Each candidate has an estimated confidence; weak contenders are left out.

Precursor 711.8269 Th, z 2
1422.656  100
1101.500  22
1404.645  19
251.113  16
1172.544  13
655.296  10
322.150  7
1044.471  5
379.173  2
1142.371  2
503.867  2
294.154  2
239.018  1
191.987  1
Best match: [Acetyl]-AHAGGGSGGSGAGGPAGR, 60%
Observed mass: 1421.639 Da
What each peak is: 1101.500 y15, 251.113 b2, 1172.544 y16, 655.296 y17^2, 322.150 b3, 1044.471 y14, 379.173 b4, 294.154 a3

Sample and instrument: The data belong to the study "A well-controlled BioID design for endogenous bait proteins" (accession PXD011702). The sample was taken from Homo sapiens. Experimental condition: strain: HCT116; material: cells; treatment: doxorubicin and biotin; dose: doxorubicin 1 µM; biotin 50 µM; time: 24 h; medium: McCoy's 5A with dialyzed FBS; extract: streptavidin enrichment of biotinylated proteins. Peptides were generated by digestion with trypsin. The data come from Q Exactive. The peak lists were processed by MaxQuant, which moves fragments of known charge to their 1+ m/z.